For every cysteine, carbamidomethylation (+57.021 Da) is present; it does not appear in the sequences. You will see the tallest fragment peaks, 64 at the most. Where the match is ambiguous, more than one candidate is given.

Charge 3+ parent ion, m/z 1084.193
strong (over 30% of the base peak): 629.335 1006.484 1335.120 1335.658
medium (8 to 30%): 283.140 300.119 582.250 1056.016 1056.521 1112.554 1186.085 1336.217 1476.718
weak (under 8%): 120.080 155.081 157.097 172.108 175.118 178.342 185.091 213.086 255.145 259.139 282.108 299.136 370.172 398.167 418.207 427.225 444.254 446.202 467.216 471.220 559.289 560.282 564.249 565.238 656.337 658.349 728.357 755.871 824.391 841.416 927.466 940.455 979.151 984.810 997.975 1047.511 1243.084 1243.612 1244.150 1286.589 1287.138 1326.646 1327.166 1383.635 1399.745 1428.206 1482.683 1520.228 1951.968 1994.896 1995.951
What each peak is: 175.118 (y1); 444.254 (y4); 629.335 (y6); 841.416 (y8); 656.337 (y11 2+); 755.871 (y13 2+); 1006.484 (y17 2+); 1056.016 (y18 2+); 1112.554 (y19 2+); 1186.085 (y20 2+); 213.086 (b2); 300.119 (b3); 582.250 (b6); 259.139 (y2-NH3); 427.225 (y4-NH3); 824.391 (y8-NH3); 997.975 (y17-NH3 2+); 1047.511 (y18-NH3 2+); 1326.646 (y23-NH3 2+); 282.108 (b3-H2O); 564.249 (b6-H2O); 185.091 (a2); 283.140 (internal PGQ); 299.136 (internal PSN); 370.172 (internal SPGQ); 398.167 (internal PDGQ); 446.202 (internal PSNF); 559.289 (internal PSNFI); 658.349 (internal PSNFIV); 120.080 (imm F); 1056.521 (y18 2+ M+1)
Best match: DPSPGQPSNFIVPFQEQAWQRPDGQPATR [90%]
Modified residues: none | Monoisotopic mass: 3249.5592 Da | Explained intensity: 50% | Cleavages seen: 13 of 28 | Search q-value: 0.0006 | Protein: Basement membrane-specific heparan sulfate proteoglycan core protein (Hspg2, Q05793) | Location: 1046-1074 | Species: Mus musculus | Measured neutral mass: 3249.557 Da | Order not shown by the fragments: D1-P2, P4-Q6, P7-N9, P13-E16, Q17-A18, W19-R21, P22-D23, G24-Q25, P26-T28

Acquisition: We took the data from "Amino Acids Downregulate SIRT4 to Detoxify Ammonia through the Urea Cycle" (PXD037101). The sample under study is from Mus musculus. The study asks how amino acids regulate ammonia removal and shows that SIRT4 removes lysine carbamylation from ornithine transcarbamylase (OTC K307) to inactivate it. These two runs are carbamyl-lysine-enriched peptide analyses of mouse liver, used to screen for carbamylated proteins. The sample: material: liver; extract: carbamyl-lysine peptide immunoenrichment. enzyme=trypsin. Precursors were fragmented using HCD; instrument: Orbitrap Fusion Lumos.